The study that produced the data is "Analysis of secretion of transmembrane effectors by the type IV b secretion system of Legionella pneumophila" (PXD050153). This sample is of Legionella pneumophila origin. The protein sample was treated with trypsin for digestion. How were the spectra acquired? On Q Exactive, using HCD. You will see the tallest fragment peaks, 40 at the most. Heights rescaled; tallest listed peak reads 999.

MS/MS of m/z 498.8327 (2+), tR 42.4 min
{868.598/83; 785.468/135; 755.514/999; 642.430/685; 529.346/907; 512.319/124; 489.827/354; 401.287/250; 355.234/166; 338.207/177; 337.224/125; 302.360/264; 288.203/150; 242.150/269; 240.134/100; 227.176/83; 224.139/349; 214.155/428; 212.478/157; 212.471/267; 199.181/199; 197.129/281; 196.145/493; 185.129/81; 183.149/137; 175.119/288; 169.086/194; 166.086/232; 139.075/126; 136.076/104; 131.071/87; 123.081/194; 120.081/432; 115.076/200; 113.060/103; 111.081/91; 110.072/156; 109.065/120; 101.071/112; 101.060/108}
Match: QLLIQILR (confidence 99%)
PTMs: none
Calculated monoisotopic mass: 995.6492 Da
Mass error: +1.7 ppm
Neutral mass: 995.651 Da
Fragment ions: 755.514 -> y6; 529.346 -> y4; 642.430 -> y5; 214.155 -> a2; 489.827 -> precursor-H2O^2; 224.139 -> b2-H2O; 175.119 -> y1; 242.150 -> b2; 401.287 -> y3; 199.181 -> LL-CO internal; 338.207 -> b3-NH3; 355.234 -> b3; 288.203 -> y2; 337.224 -> b3-H2O; 512.319 -> y4-NH3; 101.071 -> a1; 227.176 -> LL internal; 868.598 -> y7